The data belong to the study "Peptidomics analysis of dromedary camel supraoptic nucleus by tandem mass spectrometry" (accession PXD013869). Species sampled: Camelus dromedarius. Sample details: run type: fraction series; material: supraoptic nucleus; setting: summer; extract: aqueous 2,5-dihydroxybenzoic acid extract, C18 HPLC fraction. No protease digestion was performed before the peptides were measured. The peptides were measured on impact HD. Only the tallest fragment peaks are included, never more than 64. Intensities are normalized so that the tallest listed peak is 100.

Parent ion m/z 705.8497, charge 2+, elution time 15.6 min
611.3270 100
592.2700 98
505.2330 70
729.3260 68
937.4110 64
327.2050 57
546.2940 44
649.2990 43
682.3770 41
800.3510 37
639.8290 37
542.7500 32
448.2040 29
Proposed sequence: INVFHAHSGKEGD
P(correct): 0.99
Modified residues: none; Theoretical neutral mass: 1409.6688 Da; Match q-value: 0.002; From protein: Protein S100 (Cadr_000024771, A0A5N4CQ85); Organism: Camelus dromedarius; Measured neutral mass: 1409.685 Da; Residues the ladder does not order: N2-V3, E11-D13
Peak assignments: 448.2040 (y4), 505.2330 (y5), 592.2700 (y6), 729.3260 (y7), 800.3510 (y8), 937.4110 (y9), 542.7500 (y10²⁺), 649.2990 (y12²⁺), 327.2050 (b3), 611.3270 (b5), 682.3770 (b6), 546.2940 (b10²⁺)